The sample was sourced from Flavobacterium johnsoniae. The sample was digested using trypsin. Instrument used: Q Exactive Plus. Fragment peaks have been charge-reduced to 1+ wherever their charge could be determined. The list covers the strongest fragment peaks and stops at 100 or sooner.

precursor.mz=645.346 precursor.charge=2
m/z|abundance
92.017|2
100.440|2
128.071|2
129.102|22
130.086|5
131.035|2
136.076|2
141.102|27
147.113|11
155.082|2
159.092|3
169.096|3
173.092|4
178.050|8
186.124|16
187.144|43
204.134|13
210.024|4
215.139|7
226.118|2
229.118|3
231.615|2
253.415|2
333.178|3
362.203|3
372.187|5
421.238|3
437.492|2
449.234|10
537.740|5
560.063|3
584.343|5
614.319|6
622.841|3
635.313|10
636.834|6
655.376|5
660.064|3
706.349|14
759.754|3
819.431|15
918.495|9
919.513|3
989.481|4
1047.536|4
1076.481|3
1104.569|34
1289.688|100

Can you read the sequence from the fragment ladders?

Precursor m/z = 645.346, charge = 2+, neutral mass = 1288.677 Da.

In the y series, reading runs from the C-terminus and begins at water plus a proton (19.018):
y1 147.113: +128.095 = K
y2 204.134: +57.021 = G
y4 362.203: +158.069 = possibly A + S, or G + T (order not shown)
y5 449.234: +87.031 = S
y6 635.313: +186.079 = W
y7 706.349: +71.036 = A
y8 819.431: +113.082 = L/I
y9 918.495: +99.064 = V
y10 1047.536: +129.041 = E
y11 1104.569: +57.033 = G
From the final y ion to the whole peptide (MH+): 185.12 = possibly G + K (order not shown)

The b ladder begins at 1.007 (a proton) and is read from the N-terminus:
b 186.124: +185.117 = possibly G + K (order not shown)
b 372.187: +186.063 = possibly W, or A + D, or E + G (order not shown)
b 584.343: +212.156 = possibly L/I + V (order not shown)
b 655.376: +71.033 = A

Together the steps give [185.117 Da]GEVLAWS[158.069 Da]GK, with each open stretch written as its mass. L stands for leucine or isoleucine, which have the same mass.

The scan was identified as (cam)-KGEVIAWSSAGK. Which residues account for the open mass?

- (cam)-K: calculated 185.116, observed 185.117
- SA: calculated 158.069, observed 158.069
Calculated mass 1288.678 Da; observed 1288.677 Da.

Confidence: 0.85
Not ruled out: K(cam)GEVIAWSSAGK, 0.05
Identified fragments (best match): 129.10 y1-H2O; 130.09 y1-NH3; 147.11 y1; 159.09 immonium W; 186.12 b1; 204.13 y2; 226.12 b2-NH3; 362.20 y4; 372.19 b3; 421.24 b7++; 449.23 y5; 584.34 b5; 635.31 y6; 636.83 parent-NH3++; 655.38 b6; 706.35 y7; 819.43 y8; 918.50 y9; 1047.54 y10; 1104.57 y11; 1289.69 parent